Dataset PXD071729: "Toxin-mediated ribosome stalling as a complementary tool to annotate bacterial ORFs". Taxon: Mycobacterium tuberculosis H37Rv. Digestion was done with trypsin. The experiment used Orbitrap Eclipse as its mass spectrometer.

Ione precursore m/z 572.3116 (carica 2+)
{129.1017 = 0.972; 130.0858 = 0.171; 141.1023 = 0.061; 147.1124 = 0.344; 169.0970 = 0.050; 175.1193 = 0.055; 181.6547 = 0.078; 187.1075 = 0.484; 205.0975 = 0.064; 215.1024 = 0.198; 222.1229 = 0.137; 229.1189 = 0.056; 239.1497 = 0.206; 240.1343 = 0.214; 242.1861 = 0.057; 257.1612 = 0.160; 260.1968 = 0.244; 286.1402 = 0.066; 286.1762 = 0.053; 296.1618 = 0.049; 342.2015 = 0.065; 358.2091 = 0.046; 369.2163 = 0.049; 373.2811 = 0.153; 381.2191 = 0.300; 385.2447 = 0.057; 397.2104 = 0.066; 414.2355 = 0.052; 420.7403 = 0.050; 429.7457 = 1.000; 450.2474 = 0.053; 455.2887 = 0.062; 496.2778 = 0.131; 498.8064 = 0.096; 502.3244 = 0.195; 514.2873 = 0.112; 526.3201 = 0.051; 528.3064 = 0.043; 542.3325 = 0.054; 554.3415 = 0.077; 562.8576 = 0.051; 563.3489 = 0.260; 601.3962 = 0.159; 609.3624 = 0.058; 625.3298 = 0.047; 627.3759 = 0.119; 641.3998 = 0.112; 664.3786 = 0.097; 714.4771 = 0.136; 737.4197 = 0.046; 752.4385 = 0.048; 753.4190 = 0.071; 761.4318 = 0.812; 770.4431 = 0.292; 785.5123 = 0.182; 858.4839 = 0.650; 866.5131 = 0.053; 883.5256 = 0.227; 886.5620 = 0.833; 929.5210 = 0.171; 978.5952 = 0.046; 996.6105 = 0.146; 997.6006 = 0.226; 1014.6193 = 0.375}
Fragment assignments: 175.1193 [y1 +R], 450.2474 [y3 +QF], 664.3786 [y5 +TL], 761.4318 [y6 +P], 381.2191 [y6(2+)], 858.4839 [y7 +P], 429.7457 [y7(2+)], 929.5210 [y8 +A], 215.1024 [b2 +DV], 286.1402 [b3 +A], 420.7403 [y7-18(2+)], 187.1075 [a2], 296.1618 [int(PPT)]
Peptide: DVAPPTLQFR
ID confidence: 0.99
Mods: none
Chemical formula: C52H82N14O15
Error: +0.2 ppm
Backbone bonds with an ion: 6 of 9
Protein: Uncharacterized protein Rv2715 (Rv2715, P9WNH3)
Observed mass: 1142.609 Da